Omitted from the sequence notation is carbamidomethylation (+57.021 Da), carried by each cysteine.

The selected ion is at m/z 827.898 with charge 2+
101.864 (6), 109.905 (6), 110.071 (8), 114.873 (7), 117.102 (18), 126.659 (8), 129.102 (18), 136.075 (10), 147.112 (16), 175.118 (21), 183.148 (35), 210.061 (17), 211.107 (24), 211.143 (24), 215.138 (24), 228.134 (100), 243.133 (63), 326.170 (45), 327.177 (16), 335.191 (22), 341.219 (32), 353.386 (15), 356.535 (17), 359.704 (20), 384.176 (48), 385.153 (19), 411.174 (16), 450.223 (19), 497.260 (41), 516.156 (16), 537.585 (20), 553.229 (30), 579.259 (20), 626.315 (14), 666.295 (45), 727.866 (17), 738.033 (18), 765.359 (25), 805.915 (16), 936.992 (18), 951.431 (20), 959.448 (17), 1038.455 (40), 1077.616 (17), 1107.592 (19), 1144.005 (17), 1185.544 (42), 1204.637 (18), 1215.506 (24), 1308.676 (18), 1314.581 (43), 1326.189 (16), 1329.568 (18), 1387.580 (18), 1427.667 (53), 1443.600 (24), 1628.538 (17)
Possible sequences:
  VQLEFSWVSEDTSK: 0.99
Modified residues: none
Share of listed intensity explained: 35%
Cleavages seen: 10 of 13
Observed mass: 1653.781 Da
Order not fixed by the main ion series: V1-Q2, F5-S6, T12-S13
Fragment ions: y1-H2O+ (129.102), y1+ (147.112), b2-NH3+ (211.107), b2+ (228.134), y3+ (335.191), b3+ (341.219), y4+ (450.223), y5+ (579.259), y6+ (666.295), y7+ (765.359), y8+ (951.431), y10+ (1185.544), y11+ (1314.581), y12+ (1427.667)

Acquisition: The technique used to fragment the peptides was HCD. Source: synthetic peptides.